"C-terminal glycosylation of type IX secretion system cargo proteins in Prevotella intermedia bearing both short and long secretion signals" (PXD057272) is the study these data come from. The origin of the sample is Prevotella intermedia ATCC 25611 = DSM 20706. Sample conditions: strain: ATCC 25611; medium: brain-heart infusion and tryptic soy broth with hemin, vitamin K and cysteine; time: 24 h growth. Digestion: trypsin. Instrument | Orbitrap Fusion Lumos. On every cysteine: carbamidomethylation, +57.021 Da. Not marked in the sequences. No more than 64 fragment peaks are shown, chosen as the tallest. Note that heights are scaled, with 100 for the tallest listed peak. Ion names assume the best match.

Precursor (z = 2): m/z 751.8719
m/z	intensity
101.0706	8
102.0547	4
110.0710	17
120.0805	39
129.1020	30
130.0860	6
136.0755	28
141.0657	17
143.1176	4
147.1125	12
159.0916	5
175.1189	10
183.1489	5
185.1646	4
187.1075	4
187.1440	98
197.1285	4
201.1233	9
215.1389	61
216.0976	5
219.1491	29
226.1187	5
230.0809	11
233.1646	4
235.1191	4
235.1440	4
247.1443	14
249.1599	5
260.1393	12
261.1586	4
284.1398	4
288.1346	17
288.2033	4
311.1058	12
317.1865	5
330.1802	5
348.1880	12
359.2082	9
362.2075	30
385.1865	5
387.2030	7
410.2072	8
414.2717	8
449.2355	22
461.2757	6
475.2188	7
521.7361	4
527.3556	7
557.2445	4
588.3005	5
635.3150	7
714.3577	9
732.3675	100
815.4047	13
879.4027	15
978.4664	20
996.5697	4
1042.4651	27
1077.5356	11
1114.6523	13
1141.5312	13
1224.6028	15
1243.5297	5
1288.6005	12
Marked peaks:
147.1125,y(1)
348.1880,y(4)
449.2355,y(5)
635.3150,y(6)
732.3675,y(7)
879.4027,y(8)
1042.4651,y(9)
521.7361,y(9)++
1141.5312,y(10)
1288.6005,y(11)
215.1389,b(2)
362.2075,b(3)
461.2757,b(4)
129.1020,y(1)-H2O
130.0860,y(1)-NH3
187.1075,y(2)-NH3
330.1802,y(4)-H2O
714.3577,y(7)-H2O
815.4047,y(8)-CH4SO
978.4664,y(9)-CH4SO
1077.5356,y(10)-CH4SO
1224.6028,y(11)-CH4SO
197.1285,b(2)-H2O
187.1440,a(2)
219.1491,int(FV-CO)
233.1646,int(IF-CO)
247.1443,int(FV)
260.1393,int(WT-CO)
261.1586,int(IF)
284.1398,int(PW)
288.1346,int(WT)
311.1058,int(YM[+15.9949])
385.1865,int(PWT)
410.2072,int(FVY)
557.2445,int(FVYM[+15.9949])
120.0805,imm(F)
136.0755,imm(Y)
159.0916,imm(W)
What it could be:
#1 TIFVYM[+15.9949]PWTGSGK	99%
Mods: oxidation on M6
Elemental formula: C71H103N15O19S
Calculated mass: 1501.7275 Da
Precursor mass error: +1.1 ppm
Measured neutral mass: 1501.729 Da
Order not fixed by the main ion series: T1-I2, G10-G12